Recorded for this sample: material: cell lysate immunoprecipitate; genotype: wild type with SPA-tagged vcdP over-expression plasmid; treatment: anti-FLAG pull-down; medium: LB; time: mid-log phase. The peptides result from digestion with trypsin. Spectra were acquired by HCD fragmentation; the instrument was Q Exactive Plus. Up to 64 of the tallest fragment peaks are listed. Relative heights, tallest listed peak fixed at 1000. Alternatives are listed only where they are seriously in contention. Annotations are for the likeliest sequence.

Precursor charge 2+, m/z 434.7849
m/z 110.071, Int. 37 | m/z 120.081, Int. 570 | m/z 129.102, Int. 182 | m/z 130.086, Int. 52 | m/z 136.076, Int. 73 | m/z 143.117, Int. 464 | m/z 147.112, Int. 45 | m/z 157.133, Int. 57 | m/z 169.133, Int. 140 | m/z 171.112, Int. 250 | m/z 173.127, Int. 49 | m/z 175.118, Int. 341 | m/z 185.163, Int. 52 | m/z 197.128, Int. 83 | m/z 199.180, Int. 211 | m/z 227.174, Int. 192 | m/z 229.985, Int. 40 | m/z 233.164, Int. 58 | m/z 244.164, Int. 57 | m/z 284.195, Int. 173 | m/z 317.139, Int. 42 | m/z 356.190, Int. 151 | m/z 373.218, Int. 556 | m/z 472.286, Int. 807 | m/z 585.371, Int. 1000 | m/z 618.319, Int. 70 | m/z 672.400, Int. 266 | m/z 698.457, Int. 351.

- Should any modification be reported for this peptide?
  No reportable modification.

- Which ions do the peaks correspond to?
  143.12 (a(2)) | 169.13 (VP-CO internal) | 171.11 (b(2)) | 175.12 (y(1)) | 197.13 (VP internal) | 199.18 (LI-CO internal) | 227.17 (LI internal) | 284.20 (b(3)) | 356.19 (y(3)-NH3) | 373.22 (y(3)) | 472.29 (y(4)) | 585.37 (y(5)) | 698.46 (y(6))

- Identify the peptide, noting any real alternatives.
  GLILVPTR
Reliability: high, 99%

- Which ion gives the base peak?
  That's y(5) at m/z 585.371, in other words the last 5 residues (LVPTR), charge 1+.

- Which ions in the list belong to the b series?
  b2 and b3.